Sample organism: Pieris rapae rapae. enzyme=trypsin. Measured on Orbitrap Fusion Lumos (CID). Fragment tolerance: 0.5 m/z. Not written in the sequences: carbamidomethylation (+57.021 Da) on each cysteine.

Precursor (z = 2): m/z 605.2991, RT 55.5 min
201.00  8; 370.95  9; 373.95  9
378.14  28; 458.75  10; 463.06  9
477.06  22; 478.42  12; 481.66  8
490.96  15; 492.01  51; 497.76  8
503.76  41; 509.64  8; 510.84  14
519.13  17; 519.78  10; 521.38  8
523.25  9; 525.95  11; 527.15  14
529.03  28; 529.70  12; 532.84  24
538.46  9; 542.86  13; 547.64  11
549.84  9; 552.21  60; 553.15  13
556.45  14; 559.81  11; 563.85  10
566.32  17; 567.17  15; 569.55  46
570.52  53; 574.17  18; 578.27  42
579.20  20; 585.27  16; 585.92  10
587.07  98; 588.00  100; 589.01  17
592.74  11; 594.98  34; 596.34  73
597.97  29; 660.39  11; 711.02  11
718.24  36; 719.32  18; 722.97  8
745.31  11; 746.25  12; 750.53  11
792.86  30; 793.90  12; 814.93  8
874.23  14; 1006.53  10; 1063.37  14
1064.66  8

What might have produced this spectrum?
GDYGVIQVCAK (prob. 0.95)

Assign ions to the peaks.
201.00 (y2-NH3), 378.14 (y3), 477.06 (y4), 492.01 (b5), 519.13 (y9(2+)), 587.07 (b6-H2O), 596.34 (prec-H2O(2+)), 718.24 (y6), 719.32 (y6 M+1), 874.23 (y8), 1063.37 (b10)

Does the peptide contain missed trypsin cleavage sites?
No missed cleavages.